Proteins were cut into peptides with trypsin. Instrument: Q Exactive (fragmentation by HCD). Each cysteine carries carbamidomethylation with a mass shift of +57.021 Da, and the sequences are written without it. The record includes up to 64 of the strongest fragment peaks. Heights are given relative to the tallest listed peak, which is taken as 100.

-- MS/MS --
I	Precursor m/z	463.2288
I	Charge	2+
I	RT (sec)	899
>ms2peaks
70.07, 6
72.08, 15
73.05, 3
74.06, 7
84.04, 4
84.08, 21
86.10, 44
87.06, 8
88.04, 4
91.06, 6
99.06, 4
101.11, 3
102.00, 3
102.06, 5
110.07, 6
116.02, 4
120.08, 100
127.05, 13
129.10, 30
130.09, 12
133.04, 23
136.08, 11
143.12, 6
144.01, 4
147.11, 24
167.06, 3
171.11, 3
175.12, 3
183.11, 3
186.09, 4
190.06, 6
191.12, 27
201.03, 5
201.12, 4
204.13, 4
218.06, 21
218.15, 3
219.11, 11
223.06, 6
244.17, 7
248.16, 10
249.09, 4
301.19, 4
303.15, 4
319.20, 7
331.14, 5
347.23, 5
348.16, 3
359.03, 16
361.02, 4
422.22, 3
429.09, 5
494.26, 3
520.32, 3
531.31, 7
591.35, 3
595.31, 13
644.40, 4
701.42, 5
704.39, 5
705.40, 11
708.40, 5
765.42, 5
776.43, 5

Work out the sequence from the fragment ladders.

With m/z 463.2288 and charge 2+, the precursor has a neutral mass of 924.443 Da.

In the y series, reading runs from the C-terminus and begins at water plus a proton (19.018):
y1 147.11: +128.09 = K
y2 248.16: +101.05 = T
y3 347.23: +99.07 = V
y4 494.26: +147.03 = M(+15.99)
y5 595.31: +101.05 = T
y6 708.40: +113.09 = L/I
y7 765.42: +57.02 = G
From the final y ion to the whole peptide (MH+): 160.03 = C(+57.02)

Series: b; read from: N-terminus; start: a proton (1.007):
b2 218.06: +217.05 = a gap that fits C(+57.02) + G (order open)
b3 331.14: +113.08 = L/I

CGITM(+15.99)VTK, calculated mass 924.441 Da, is the peptide that was matched. The steps do not tell L from I, so the letters chosen there are not shown by the ladders.

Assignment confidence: very strong, 99%
Interpreted peaks:
- 72.08: Imm-V
- 74.06: Imm-T
- 84.08: Imm-K-NH3
- 86.10: Imm-L/I
- 101.11: Imm-K
- 129.10: y1-H2O
- 130.09: y1-NH3
- 133.04: a1
- 147.11: y1
- 190.06: a2
- 218.06: b2
- 248.16: y2
- 303.15: a3
- 331.14: b3
- 347.23: y3
- 348.16: internal TM(+15.99)V
- 494.26: y4
- 531.31: y5-CH4SO
- 595.31: y5
- 644.40: y6-CH4SO
- 701.42: y7-CH4SO
- 708.40: y6
- 765.42: y7